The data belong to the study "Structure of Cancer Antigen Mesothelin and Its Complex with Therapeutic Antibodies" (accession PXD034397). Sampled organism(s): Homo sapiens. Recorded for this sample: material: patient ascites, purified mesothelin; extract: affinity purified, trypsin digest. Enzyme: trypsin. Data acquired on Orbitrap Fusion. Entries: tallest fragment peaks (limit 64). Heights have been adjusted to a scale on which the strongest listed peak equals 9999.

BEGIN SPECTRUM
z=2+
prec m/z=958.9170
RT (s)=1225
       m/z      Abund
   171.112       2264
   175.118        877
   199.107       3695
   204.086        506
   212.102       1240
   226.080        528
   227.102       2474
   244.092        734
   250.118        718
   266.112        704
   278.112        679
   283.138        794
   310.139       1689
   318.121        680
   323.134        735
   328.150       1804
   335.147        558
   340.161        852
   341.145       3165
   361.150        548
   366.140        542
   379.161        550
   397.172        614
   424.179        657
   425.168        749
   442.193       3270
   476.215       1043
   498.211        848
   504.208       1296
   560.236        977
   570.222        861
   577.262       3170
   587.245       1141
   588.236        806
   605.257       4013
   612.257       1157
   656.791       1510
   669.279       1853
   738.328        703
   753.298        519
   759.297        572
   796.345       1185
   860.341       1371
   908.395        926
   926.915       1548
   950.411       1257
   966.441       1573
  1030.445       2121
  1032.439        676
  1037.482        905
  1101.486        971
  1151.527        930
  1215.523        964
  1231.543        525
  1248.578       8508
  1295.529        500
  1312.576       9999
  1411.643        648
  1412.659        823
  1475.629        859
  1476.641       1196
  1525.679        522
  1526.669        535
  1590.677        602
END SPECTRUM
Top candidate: TPENYPNAGLTM[Oxidation]NYC[Carbamidomethyl]R
Estimated confidence: firm, 99%
Mods: oxidation on M12 and carbamidomethylation on C15
Backbone bonds with an ion: 14 of 15
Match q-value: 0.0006
Taxon: Homo sapiens
Measured neutral mass: 1915.819 Da
Order taken from the database: G9-L10
Peak annotations: 171.11: a2, 175.12: y1, 199.11: b2, 212.10: PN internal, 226.08: EN-H2O internal, 227.10: PE internal, 244.09: EN internal, 250.12: NY-CO internal, 278.11: NY internal, 283.14: PNA internal, 310.14: b3-H2O, 318.12: y2-NH3, 323.13: PEN-H2O internal, 328.15: b3, 335.15: y2, 340.16: PNAG internal, 341.15: PEN internal, 424.18: b4-H2O, 425.17: b4-NH3, 442.19: b4, 476.22: LTM[Oxidation]N internal, 498.21: y3, 504.21: PENY internal, 577.26: a5, 587.25: b5-H2O, 588.24: b5-NH3, 605.26: b5, 612.26: y4, 656.79: y11^2, 738.33: y12^2, 759.30: y5, 796.35: y6-CH4SO, 860.34: y6, 908.40: y15^2, 926.92: precursor-CH4SO^2, 950.41: precursor-NH3^2, 966.44: y8-CH4SO, 1030.45: y8, 1037.48: y9-CH4SO, 1101.49: y9, 1151.53: y10-CH4SO, 1215.52: y10, 1248.58: y11-CH4SO, 1295.53: y11-NH3, 1312.58: y11, 1411.64: y12-CH4SO, 1475.63: y12, 1476.64: y12+i, 1525.68: y13-CH4SO